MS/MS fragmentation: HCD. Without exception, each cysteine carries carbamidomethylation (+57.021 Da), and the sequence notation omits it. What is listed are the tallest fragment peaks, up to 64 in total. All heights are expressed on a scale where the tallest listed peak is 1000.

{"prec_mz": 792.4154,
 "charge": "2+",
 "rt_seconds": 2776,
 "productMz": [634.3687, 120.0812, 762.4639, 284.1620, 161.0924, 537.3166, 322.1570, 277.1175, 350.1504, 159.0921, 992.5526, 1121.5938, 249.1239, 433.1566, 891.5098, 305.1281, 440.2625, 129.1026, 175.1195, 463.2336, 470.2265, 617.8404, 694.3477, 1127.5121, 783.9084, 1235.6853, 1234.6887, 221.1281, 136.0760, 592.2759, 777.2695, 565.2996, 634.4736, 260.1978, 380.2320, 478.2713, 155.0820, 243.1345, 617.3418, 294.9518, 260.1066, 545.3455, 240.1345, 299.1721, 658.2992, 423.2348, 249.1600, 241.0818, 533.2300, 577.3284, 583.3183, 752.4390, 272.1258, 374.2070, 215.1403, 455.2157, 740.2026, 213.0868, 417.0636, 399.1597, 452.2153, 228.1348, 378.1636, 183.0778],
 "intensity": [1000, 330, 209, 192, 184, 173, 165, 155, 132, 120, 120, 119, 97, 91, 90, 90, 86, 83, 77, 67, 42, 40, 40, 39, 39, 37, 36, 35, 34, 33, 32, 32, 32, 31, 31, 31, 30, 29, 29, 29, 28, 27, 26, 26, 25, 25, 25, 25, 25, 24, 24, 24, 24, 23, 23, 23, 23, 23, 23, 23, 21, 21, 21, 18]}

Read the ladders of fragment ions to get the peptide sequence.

A neutral mass of 1582.816 Da follows from the precursor at m/z 792.4154 with charge 2+.

The y ions, taken from the C-terminus, build up from water plus a proton (19.018):
y1 175.1195: +156.1017 = R
y? 440.2625: +265.1430 = a gap that may be H + K (this step gives no order)
y? 537.3166: +97.0541 = P
y? 634.3687: +97.0521 = P
y? 762.4639: +128.0952 = K
y? 891.5098: +129.0459 = E
y? 992.5526: +101.0428 = T
y? 1121.5938: +129.0412 = E
y? 1234.6887: +113.0949 = L/I
Remaining mass between the last y ion and MH+: 349.13 = a gap that may be W + Y (this step gives no order)

b ions, from the N-terminus, starting at a proton (1.007):
b2 350.1504: +349.1431 = a gap that may be W + Y (this step gives no order)
b3 463.2336: +113.0832 = L/I
b4 592.2759: +129.0423 = E

Partial sequence: <gap 349.1431>LETEKPP<gap 265.1430>R. L = Leu or Ile.

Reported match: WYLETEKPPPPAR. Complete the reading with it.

WY accounts for the 349.1431 gap (calc. 349.143).
PPA accounts for the 265.1430 gap (calc. 265.143).
Total: 1582.814 Da calculated, 1582.816 Da from the precursor.

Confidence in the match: 0.99
Annotated peaks: 175.1195 (y1+ +R); 440.2625 (y4+ +PPA); 537.3166 (y5+ +P); 634.3687 (y6+ +P); 762.4639 (y7+ +K); 891.5098 (y8+ +E); 992.5526 (y9+ +T); 1121.5938 (y10+ +E); 1234.6887 (y11+ +L); 617.8404 (y11++); 350.1504 (b2+ +WY); 463.2336 (b3+ +L); 592.2759 (b4+ +E); 423.2348 (y4-NH3+); 617.3418 (y6-NH3+); 322.1570 (a2+); 783.9084 (prec-NH3++); 215.1403 (internal-LE-CO); 243.1345 (internal-LE); 136.0760 (imm(Y)); 159.0921 (imm(W)); 1235.6853 (y11+ isotope)